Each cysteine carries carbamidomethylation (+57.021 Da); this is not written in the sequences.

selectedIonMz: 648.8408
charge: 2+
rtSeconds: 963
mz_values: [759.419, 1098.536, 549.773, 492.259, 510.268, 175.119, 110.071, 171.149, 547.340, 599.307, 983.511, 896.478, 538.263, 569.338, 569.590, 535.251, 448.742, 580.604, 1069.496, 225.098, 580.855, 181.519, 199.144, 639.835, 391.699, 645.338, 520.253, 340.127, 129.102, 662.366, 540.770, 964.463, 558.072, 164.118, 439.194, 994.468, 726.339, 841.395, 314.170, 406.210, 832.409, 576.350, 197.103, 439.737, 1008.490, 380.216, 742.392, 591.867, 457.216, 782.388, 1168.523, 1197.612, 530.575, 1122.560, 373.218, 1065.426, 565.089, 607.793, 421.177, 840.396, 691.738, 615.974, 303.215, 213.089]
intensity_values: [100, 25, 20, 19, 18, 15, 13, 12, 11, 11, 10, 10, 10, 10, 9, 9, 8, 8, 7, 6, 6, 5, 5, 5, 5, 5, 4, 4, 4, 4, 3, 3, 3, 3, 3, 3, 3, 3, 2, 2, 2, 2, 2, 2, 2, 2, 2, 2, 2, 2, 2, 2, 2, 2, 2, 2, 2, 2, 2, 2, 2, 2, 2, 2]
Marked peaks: 175.119 [y1 +R], 303.215 [y2 +K], 547.340 [y4 +MI], 662.366 [y5 +D], 759.419 [y6 +P], 380.216 [y6²⁺], 896.478 [y7 +H], 448.742 [y7²⁺], 983.511 [y8 +S], 492.259 [y8²⁺], 1098.536 [y9 +D], 549.773 [y9²⁺], 1197.612 [y10 +V], 599.307 [y10²⁺], 199.144 [b2 +VV], 314.170 [b3 +D], 538.263 [b5 +SH], 994.468 [b9], 1122.560 [b10 +K], 645.338 [y5-NH3], 742.392 [y6-NH3], 439.737 [y7-H2O²⁺], 540.770 [y9-H2O²⁺], 520.253 [b5-H2O], 171.149 [a2], 510.268 [a5], 639.835 [precursor-H2O²⁺], 197.103 [internal-SH-CO], 213.089 [internal-PD], 225.098 [internal-SH], 340.127 [internal-DSH], 439.194 [internal-VDSH], 457.216 [internal-PDMI], 110.071 [H immonium]
Top candidate: VVDSHPDMIKR, probability 99%
Mods: none
Monoisotopic mass: 1295.6656 Da
Precursor error: +1.1 ppm
Share of listed intensity explained: 76%
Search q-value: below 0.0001
Source protein: Glutamate/leucine/phenylalanine/valine dehydrogenase family protein (TGME49_249390, S8EVN8)
Position in protein: 567-577
Species: Toxoplasma gondii
Neutral mass: 1295.667 Da
Order taken from the database: M8-I9

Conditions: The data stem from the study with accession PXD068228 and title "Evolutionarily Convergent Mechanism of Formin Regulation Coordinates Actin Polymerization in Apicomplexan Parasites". The sample was prepared from Toxoplasma gondii ME49. The sample: strain: ME49; extract: in-gel tryptic digest. Digested with trypsin. Acquisition instrument: Orbitrap Eclipse.